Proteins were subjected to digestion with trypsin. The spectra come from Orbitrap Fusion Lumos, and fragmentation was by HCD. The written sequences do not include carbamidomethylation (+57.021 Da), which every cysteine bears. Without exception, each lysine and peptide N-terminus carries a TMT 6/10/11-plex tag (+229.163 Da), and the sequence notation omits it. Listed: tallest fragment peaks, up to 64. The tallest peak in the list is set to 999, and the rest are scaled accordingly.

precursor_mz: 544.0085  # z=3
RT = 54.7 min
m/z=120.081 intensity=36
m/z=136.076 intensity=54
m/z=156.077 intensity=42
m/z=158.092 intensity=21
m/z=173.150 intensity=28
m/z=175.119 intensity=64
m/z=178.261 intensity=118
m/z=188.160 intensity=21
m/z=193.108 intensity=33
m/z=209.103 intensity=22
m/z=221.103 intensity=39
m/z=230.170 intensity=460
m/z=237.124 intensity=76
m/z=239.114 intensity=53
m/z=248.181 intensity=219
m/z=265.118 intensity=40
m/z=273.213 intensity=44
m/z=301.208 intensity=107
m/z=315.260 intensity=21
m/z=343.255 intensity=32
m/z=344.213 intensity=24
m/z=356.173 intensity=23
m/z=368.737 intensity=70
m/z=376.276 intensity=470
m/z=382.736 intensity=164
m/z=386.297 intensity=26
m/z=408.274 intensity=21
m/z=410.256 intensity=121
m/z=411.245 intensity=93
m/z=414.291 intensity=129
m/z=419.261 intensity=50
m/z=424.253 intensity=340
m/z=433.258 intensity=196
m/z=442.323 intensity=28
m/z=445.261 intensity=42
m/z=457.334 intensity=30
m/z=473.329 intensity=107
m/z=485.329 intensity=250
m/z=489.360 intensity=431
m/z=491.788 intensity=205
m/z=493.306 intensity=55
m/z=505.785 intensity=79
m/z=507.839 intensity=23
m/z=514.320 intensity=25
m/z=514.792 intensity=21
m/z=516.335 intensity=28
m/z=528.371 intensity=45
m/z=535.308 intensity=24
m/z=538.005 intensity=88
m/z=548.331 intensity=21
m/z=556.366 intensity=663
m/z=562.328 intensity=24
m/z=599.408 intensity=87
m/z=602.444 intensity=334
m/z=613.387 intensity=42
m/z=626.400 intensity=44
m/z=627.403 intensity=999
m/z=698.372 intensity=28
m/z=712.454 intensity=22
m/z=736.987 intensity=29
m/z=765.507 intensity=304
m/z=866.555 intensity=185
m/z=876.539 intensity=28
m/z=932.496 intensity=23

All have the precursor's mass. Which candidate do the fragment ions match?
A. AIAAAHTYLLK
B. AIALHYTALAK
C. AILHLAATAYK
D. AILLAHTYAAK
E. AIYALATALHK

Answer: A, AIAAAHTYLLK.

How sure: very strong
Ion assignments:
b5 627.403
b4 556.366
y1 376.276
cleaved tag 230.170
y2 489.360
b7-H2O^2 424.253
y3 602.444
y4 765.507
b3 485.329
b7^2 433.258
y5 866.555
b6^2 382.736
b2 414.291
b1 301.208
p-H2O^3 538.005
a5 599.408
b8-H2O^2 505.785
internal-TY-CO 237.124
y6-H2O^2 493.306
imm Y 136.076
internal-HT 239.114
a4 528.371
a1 273.213
internal-TY 265.118
internal-HT-H2O 221.103
a3 457.334
a2 386.297
b9-H2O^2 562.328
internal-AH 209.103
b8^2 514.792